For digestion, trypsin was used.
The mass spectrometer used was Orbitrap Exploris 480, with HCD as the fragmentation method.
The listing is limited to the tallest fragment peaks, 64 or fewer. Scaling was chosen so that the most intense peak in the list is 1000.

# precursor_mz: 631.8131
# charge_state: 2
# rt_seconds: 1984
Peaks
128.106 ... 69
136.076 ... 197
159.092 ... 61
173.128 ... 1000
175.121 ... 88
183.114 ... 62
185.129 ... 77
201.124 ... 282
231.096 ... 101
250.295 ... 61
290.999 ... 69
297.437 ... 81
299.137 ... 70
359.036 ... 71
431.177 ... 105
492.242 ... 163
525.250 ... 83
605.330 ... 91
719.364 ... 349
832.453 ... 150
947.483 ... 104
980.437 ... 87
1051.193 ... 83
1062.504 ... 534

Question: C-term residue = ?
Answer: That is arginine (R).

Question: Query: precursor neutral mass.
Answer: By the relation M = (m/z − 1.00728) × 2, M is 1261.612 Da.

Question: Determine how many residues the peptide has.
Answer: Its length is 11 residues.

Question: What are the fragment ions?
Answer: y1 175.12 | y4 492.24 | y5 605.33 | y6 719.36 | y7 832.45 | y8 947.48 | y9 1062.50 | b2 201.12 | b4 431.18 | b2-H2O 183.11 | a2 173.13 | internal ET 231.10

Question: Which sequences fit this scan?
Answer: SIDDINLSETR (99%)

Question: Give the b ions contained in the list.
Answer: b2 and b4.

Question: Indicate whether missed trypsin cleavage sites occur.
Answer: Missed sites: 0.